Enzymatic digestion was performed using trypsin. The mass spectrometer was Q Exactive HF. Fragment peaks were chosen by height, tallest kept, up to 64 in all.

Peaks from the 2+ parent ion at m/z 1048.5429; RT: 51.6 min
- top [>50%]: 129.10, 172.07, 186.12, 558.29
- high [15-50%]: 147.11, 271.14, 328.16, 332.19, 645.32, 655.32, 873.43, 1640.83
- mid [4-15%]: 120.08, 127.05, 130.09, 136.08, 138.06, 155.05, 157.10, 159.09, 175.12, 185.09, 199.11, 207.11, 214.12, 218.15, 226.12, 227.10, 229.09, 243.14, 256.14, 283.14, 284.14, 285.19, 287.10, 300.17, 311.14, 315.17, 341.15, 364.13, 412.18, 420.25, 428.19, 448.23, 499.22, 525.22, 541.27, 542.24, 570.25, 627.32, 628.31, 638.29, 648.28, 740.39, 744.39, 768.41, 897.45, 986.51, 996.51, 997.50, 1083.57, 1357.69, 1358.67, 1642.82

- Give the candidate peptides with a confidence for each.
  GNVGKPWGSNIIEVSPENAK
Estimated confidence: very strong

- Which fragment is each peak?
  147.11 y1 +K, 218.15 y2 +A, 332.19 y3 +N, 558.29 y5 +PE, 645.32 y6 +S, 744.39 y7 +V, 873.43 y8 +E, 986.51 y9 +I, 1357.69 y13, 1640.83 y15 +PW, 172.07 b2 +GN, 271.14 b3 +V, 328.16 b4 +G, 997.50 b10, 129.10 y1-H2O, 130.09 y1-NH3, 315.17 y3-NH3, 541.27 y5-NH3, 627.32 y6-H2O, 155.05 b2-NH3, 311.14 b4-NH3, 243.14 a3, 300.17 a4, 157.10 internal-VG, 185.09 internal-SP, 186.12 internal-GK, 199.11 internal-PE-CO, 214.12 internal-NV, 227.10 internal-PE, 256.14 internal-PW-CO, 284.14 internal-PW, 285.19 internal-VGK, 341.15 internal-PEN, 412.18 internal-PENA, 655.32 internal-PWGSNI, 159.09 imm W

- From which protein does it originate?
  Allergen Asp f 4 (AFUA_2G03830, O60024, Aspergillus fumigatus), residues 136 to 155 (shared; other genes: 1).

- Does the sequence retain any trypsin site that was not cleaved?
  There are none.

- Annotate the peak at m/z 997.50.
  The peak at m/z 997.50 belongs to b10, i.e. the first 10 residues (GNVGKPWGSN), charge 1+.